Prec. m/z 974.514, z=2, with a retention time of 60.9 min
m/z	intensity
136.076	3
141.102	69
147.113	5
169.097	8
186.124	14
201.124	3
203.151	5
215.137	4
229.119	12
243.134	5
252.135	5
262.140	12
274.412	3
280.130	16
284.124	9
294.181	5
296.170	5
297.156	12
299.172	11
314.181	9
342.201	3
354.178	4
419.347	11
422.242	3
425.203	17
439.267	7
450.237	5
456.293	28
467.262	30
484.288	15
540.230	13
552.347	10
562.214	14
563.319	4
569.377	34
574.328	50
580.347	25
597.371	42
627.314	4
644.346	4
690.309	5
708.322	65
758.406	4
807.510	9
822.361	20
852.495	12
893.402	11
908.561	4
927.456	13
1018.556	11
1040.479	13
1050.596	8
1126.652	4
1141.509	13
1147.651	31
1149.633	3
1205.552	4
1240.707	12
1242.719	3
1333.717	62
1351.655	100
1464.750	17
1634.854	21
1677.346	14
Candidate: K(cam)QGLLPLTFANPADYDK - 0.65; (cam)-KQGLLPLTFANPADYDK - 0.25
The peaks do not settle the modification site.
Protein match: Aconitate hydratase, mitochondrial (mAcon1, Q9VIE8)
Residues: 709-725
Protein's organism: Drosophila melanogaster
Peak assignments, assuming the first: {"147.113": "y1", "262.140": "y2", "425.203": "y3", "540.230": "y4", "708.322": "y6", "822.361": "y7", "893.402": "y8", "1040.479": "y9", "1141.509": "y10", "1351.655": "y12", "1464.750": "y13", "1634.854": "y15", "314.181": "b2", "484.288": "b4", "597.371": "b5", "807.510": "b7", "908.561": "b8", "1126.652": "b10", "1240.707": "b11", "690.309": "y6-H2O", "296.170": "b2-H2O", "297.156": "b2-NH3", "354.178": "b3-NH3", "467.262": "b4-NH3", "580.347": "b5-NH3", "456.293": "a4", "569.377": "a5", "141.102": "internal PA-CO", "169.097": "internal PA", "215.137": "internal LT", "284.124": "internal PAD", "299.172": "internal QGL", "562.214": "internal PADYD", "644.346": "internal PLTFAN", "136.076": "imm Y"}

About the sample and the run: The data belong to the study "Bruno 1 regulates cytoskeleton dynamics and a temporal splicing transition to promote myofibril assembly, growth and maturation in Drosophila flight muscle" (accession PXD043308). The sample material stems from Drosophila melanogaster. Recorded for this sample: material: flight muscle. The protein sample was treated with trypsin for digestion. The instrument in this experiment was Q Exactive HF; ions were fragmented by HCD.